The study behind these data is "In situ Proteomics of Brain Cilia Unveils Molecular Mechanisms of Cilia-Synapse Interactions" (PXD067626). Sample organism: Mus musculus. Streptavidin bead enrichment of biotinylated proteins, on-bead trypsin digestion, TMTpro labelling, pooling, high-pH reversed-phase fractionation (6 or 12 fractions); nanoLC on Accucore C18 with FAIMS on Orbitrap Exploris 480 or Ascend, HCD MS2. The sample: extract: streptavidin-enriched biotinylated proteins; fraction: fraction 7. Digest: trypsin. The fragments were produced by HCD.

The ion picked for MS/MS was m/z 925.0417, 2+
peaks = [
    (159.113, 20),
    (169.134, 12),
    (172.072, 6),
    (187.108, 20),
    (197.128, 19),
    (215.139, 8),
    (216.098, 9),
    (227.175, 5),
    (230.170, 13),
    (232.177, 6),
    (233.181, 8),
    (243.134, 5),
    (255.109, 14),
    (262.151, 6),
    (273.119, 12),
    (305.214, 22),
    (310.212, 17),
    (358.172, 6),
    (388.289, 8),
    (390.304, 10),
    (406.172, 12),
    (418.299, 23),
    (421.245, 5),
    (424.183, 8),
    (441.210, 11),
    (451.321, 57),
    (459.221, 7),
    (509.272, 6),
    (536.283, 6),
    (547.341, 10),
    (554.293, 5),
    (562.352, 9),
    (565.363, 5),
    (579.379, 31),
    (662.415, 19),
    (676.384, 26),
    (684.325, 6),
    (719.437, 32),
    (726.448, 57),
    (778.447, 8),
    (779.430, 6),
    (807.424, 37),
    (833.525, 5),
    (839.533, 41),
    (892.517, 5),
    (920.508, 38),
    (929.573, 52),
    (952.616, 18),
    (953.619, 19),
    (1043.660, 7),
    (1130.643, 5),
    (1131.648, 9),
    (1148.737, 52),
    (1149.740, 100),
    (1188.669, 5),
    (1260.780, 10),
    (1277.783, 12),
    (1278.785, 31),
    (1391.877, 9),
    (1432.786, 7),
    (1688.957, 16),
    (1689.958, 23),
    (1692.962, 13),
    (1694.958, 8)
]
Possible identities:
* [TMTpro]-IEEMLPLGPNK[TMTpro], confident
PTMs: a TMTpro tag on the N-terminus and a TMTpro tag on K11; Mass error: +0.7 ppm; Bond coverage: 9 of 10; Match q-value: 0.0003; Neutral mass: 1848.069 Da
Fragment annotation: 305.214 intact tag, 390.304 a(1), 418.299 b(1), 451.321 y(1), 547.341 b(2), 565.363 y(2), 662.415 y(3), 676.384 b(3), 719.437 y(4), 779.430 a(4), 807.424 b(4), 892.517 a(5), 920.508 b(5), 929.573 y(6), 1130.643 b(7)